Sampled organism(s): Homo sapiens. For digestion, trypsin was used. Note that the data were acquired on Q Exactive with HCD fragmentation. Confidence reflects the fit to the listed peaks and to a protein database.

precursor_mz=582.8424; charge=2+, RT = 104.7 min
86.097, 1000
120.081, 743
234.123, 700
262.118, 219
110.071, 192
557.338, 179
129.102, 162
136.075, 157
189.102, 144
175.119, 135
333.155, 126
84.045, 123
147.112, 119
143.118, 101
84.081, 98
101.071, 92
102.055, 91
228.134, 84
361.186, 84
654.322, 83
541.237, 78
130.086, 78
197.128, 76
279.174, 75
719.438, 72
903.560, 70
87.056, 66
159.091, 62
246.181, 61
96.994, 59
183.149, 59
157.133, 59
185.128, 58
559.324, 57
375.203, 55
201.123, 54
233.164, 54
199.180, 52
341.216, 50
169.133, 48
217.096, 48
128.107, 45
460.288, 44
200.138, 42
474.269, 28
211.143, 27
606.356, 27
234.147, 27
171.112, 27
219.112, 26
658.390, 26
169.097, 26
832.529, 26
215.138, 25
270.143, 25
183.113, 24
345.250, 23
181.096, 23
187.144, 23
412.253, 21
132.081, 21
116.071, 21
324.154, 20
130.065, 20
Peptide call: (+57.02)-GFALLNFVVK
Assignment confidence: 70%
Neutral mass: 1163.670 Da
Labelled peaks: imm(L/I) at 86.097; imm(F) at 120.081; a2 at 234.123; b2 at 262.118; y1-H2O at 129.102; b3 at 333.155; y1 at 147.112; imm(K-NH3) at 84.081; int(LN) at 228.134; int(NFV) at 361.186; y1-NH3 at 130.086; y6 at 719.438; y8 at 903.560; a1 at 87.056; y2 at 246.181; int(AL-CO) at 157.133; int(AL) at 185.128; b5 at 559.324; int(LNF) at 375.203; int(LLN) at 341.216; int(LN-CO) at 200.138; int(LNFV) at 474.269; y5 at 606.356; int(FA) at 219.112; y7 at 832.529; y3 at 345.250; int(ALLN) at 412.253